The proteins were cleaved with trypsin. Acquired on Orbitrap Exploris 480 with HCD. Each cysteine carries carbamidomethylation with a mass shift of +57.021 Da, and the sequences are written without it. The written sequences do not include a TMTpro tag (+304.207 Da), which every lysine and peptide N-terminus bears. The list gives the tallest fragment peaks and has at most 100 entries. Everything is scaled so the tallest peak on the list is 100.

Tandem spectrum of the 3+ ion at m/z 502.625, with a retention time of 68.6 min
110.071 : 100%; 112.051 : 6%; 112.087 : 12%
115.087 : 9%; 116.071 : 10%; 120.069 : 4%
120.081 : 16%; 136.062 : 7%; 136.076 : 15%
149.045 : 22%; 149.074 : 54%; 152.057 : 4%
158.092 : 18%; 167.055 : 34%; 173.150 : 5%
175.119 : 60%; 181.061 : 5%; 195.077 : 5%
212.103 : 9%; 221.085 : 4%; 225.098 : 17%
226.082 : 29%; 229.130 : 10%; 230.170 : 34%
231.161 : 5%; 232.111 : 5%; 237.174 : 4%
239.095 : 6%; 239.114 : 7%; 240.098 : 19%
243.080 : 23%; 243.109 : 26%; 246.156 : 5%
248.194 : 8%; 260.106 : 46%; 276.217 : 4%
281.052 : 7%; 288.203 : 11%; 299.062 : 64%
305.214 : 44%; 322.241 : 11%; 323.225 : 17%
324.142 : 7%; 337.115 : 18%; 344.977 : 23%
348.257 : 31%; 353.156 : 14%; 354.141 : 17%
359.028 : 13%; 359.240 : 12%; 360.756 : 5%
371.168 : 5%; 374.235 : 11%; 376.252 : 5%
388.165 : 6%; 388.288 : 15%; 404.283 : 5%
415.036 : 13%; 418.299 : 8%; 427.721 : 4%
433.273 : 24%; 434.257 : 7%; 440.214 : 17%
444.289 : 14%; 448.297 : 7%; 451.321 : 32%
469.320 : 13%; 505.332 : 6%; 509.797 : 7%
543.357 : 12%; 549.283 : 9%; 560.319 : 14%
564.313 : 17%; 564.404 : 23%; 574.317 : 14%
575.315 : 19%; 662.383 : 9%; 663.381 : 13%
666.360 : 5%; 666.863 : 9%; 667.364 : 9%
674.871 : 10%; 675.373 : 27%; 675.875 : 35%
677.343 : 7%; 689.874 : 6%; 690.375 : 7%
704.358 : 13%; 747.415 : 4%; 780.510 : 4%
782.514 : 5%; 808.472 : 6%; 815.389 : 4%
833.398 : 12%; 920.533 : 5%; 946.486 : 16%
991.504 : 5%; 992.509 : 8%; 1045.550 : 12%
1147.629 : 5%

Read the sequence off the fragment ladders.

The precursor appears at m/z 502.625 with charge 3+; its neutral mass is 1504.853 Da.

Here is the y series, read from the C-terminus and starting from water plus a proton (19.018):
y1 175.119: +156.101 = R
y2 246.156: +71.037 = A
y3 359.240: +113.084 = L/I
y5 575.315: +216.075 = a gap that may be D + T, or E + S (this step gives no order)
y6 704.358: +129.043 = E
y7 833.398: +129.040 = E
y8 946.486: +113.088 = L/I
y9 1045.550: +99.064 = V
What remains between the final y ion and the whole peptide (MH+)? 460.31 = R with the terminal +304.21

Sequence with mass gaps: RVLEE<gap 216.075>LAR. L is written for L/I.

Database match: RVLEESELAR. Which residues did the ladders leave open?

SE weighs 216.075, for the gap of 216.075.
Total: 1504.853 Da calculated, 1504.853 Da from the precursor.

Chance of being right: 99%
Peak annotations: 112.087 -> immonium R-NH3, 158.092 -> y1-NH3, 175.119 -> y1, 229.130 -> y2-NH3, 231.161 -> b1 2+, 246.156 -> y2, 305.214 -> intact tag, 359.240 -> y3, 509.797 -> b6 2+, 543.357 -> b2-NH3, 574.317 -> b7 2+, 575.315 -> y5, 704.358 -> y6, 815.389 -> y7-H2O, 833.398 -> y7, 946.486 -> y8, 1045.550 -> y9, 1147.629 -> b7